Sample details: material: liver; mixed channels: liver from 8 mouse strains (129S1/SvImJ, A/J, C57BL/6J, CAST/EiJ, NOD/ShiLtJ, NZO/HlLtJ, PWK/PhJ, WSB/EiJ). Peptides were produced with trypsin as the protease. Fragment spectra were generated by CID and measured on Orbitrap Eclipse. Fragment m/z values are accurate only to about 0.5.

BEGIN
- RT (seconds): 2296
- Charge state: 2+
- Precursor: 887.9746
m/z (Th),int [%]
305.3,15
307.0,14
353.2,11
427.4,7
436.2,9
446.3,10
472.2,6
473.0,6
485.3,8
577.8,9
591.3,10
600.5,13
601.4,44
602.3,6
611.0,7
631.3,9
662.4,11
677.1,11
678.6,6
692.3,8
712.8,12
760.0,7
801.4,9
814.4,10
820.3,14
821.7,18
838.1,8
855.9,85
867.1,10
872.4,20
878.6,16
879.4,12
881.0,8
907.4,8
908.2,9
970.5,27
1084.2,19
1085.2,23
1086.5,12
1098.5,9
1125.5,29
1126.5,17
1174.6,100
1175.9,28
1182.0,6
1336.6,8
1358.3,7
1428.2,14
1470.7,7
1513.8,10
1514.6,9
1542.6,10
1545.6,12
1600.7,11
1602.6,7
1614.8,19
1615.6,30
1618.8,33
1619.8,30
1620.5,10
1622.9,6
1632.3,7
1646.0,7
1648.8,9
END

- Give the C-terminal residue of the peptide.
  Arginine, i.e. R.

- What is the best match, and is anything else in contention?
  (tmtpro)-PAQPQEQPFVSSR, high, 99%

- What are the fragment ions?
  b3 = 601.4 | b3+i = 602.3 | y12-18^2 = 678.6 | y6 = 692.3 | y7 = 820.3 | y10 = 1174.6 | b11 = 1513.8 | b12 = 1600.7

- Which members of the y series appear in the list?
  y6, y7 and y10.

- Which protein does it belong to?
  Protein transport protein Sec23B (Sec23b, Q9D662), residues 218 to 230.